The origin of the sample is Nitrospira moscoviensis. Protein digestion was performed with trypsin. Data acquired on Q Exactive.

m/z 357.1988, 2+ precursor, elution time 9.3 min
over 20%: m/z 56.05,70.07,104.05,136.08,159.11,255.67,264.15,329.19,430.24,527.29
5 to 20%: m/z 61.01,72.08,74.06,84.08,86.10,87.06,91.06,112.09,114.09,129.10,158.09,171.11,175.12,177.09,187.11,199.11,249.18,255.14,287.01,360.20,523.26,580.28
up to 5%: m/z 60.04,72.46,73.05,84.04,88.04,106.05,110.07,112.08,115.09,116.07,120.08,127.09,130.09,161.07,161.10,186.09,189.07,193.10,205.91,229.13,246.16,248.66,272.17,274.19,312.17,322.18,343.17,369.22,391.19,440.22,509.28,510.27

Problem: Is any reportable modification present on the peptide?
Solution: No modifications to list.

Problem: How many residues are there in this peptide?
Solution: The peptide has 7 residues.

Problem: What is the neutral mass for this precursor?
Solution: 712.383 Da, which is the difference m/z − 1.00728 multiplied by 2.

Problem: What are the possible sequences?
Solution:
* SVPTGPR (prob. 99%)

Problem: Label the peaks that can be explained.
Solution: 70.07 [Imm-P]; 159.11 [a2]; 264.15 [y5(2+)]; 430.24 [y4]; 527.29 [y5]; 329.19 [y3]; 175.12 [y1]; 72.08 [Imm-V]; 187.11 [b2]; 171.11 [internal PT-28]; 199.11 [internal PT]; 74.06 [Imm-T]; 158.09 [y1-17]; 112.09 [Imm-R-17]; 255.14 [y2-17]; 60.04 [a1]; 312.17 [y3-17]; 509.28 [y5-18]; 510.27 [y5-17]; 272.17 [y2]